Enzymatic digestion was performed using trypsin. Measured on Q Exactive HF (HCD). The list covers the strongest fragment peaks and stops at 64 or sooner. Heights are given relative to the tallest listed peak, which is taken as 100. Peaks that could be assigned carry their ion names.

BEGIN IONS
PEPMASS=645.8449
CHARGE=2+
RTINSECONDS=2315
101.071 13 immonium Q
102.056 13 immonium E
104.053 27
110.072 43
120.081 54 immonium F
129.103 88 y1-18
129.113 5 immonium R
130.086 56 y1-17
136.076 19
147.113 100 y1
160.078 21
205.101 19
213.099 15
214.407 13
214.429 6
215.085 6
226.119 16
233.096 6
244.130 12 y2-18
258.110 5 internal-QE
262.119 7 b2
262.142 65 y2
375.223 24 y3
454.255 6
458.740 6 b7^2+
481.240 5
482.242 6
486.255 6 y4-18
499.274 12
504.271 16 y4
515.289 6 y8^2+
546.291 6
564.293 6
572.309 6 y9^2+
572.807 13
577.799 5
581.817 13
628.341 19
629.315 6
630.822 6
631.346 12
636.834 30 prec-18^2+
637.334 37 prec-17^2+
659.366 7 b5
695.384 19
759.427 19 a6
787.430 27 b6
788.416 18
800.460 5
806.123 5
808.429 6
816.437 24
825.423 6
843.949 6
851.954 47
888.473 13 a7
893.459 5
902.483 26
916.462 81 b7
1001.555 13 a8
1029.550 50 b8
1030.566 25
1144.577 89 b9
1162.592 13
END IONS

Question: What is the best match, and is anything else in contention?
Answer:
1. FNQRLQELDK, almost certain, 99%

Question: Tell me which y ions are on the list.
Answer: y1, y2, y3, y4, y8 and y9.

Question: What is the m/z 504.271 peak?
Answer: m/z 504.271 is y4: the last 4 residues (ELDK), charge 1+.

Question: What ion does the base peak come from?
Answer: m/z 147.113 is y1: the last residue (K), charge 1+.